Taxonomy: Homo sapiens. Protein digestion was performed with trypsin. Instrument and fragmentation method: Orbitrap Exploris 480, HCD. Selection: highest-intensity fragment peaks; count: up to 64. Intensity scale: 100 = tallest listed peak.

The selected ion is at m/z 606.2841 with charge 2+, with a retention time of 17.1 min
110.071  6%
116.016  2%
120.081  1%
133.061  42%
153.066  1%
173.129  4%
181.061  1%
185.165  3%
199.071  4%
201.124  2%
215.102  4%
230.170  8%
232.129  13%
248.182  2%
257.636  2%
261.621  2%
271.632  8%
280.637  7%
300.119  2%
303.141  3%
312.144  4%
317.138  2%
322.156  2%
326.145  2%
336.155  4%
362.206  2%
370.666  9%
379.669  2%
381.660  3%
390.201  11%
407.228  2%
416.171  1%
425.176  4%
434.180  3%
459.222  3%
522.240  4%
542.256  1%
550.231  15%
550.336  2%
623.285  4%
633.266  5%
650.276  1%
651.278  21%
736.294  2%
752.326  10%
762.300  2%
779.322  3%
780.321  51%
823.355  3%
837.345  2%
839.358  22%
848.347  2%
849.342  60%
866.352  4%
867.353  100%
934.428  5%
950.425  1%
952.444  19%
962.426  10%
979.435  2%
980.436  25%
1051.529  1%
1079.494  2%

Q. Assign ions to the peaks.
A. y1 (133.061) | y2 (232.129) | b1 (390.201) | b2 (550.231) | b3 (651.278) | b4 (780.321) | b5 (867.353) | b6 (980.436) | y2-NH3 (215.102) | b3-H2O (633.266) | b5-H2O (849.342) | b6-H2O (962.426) | a1 (362.206) | a2 (522.240) | a3 (623.285) | a4 (752.326) | a5 (839.358) | a6 (952.444) | int(SL-CO) (173.129) | int(SL) (201.124) | tag ion (230.170)

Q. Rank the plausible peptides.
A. [TMT6plex]-C[Carbamidomethyl]C[Carbamidomethyl]TESLVN
Confidence: 0.99
Alternatives: none